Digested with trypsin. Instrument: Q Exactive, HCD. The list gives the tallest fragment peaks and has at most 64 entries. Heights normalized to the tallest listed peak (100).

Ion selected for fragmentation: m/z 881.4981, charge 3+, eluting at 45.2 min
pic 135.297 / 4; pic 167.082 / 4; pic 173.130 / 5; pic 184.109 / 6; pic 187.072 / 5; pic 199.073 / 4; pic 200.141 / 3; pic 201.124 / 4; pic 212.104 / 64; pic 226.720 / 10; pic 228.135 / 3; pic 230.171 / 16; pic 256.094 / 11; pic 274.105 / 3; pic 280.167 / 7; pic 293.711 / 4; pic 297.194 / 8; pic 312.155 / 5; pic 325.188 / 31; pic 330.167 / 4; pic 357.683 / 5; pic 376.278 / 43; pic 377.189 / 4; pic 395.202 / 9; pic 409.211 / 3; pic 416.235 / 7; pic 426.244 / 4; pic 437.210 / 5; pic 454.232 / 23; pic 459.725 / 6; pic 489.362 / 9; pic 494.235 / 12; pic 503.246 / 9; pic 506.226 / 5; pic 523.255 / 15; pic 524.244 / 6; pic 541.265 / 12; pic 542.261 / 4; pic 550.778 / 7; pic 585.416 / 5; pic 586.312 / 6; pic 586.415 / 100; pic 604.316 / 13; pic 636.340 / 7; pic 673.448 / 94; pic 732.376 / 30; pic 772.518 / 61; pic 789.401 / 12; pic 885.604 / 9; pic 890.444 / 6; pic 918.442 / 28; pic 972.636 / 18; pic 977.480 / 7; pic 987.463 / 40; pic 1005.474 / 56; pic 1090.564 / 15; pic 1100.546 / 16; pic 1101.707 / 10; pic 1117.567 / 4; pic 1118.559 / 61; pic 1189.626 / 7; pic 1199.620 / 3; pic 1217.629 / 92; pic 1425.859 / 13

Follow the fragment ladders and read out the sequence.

Given a precursor m/z of 881.4981 and a charge of 3+, the neutral mass equals 2641.472 Da.

y-ion ladder, read starting at the C-terminus, from H2O plus a proton (19.018):
y1 376.278: +357.260 = K(+229.16)
y2 489.362: +113.084 = L/I
y3 586.415: +97.053 = P
y4 673.448: +87.033 = S
y5 772.518: +99.070 = V
y6 885.604: +113.086 = L/I
y7 972.636: +87.032 = S
y(n) 1425.859: +453.223 = a stretch that the mass alone does not identify
From the last y ion to the whole peptide (MH+): 1216.62 = a stretch that the mass alone does not identify

b ions: N-terminus first, starting mass one proton (1.007):
b(n) 416.235: +415.228 = tentatively W, or A + D, or E + G, after taking off the terminal +229.16, order unknown
b(n) 604.316: +188.081 = tentatively G + M, or S + T, order unknown
b(n) 732.376: +128.060 = Q
b(n) 789.401: +57.025 = G
b(n) 918.442: +129.041 = E
b(n) 1005.474: +87.032 = S
b(n) 1118.559: +113.085 = L/I
b(n) 1217.629: +99.070 = V

So far the sequence reads (415.228 Da)(188.081 Da)QGESLV(453.223 Da)SLVSPLK(+229.16), with masses in place of the unread parts. L stands for leucine or isoleucine, which have the same mass.

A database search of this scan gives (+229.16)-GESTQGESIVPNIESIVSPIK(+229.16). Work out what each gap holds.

415.228 = (+229.16)-GE (calculated 415.227)
188.081 = ST (calculated 188.080)
453.223 = PNIE (calculated 453.222)
Whole peptide: calculated 2641.458 Da, measured 2641.472.

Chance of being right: 99%
Annotation: y1 376.278, y2 489.362, y3 586.415, y3^2+ 293.711, y4 673.448, y5 772.518, y6 885.604, y7 972.636, y11 1425.859, b2 416.235, b4 604.316, b5 732.376, b6 789.401, b7 918.442, b8 1005.474, b9 1118.559, b10 1217.629, b4-H2O 586.312, b8-H2O 987.463, b9-H2O 1100.546, b10-H2O 1199.620, a7 890.444, a8 977.480, a9 1090.564, a10 1189.626, SI-CO internal 173.130, PN-CO internal 184.109, GE internal 187.072, NI-CO internal 200.141, SI internal 201.124, PN internal 212.104, NI internal 228.135, GES-H2O internal 256.094, GES internal 274.105, ESI-H2O internal 312.155, PNI internal 325.188, ESI internal 330.167, PNIE internal 454.232, PNIES internal 541.265, tag ion 230.171, PNIES internal iso1 542.261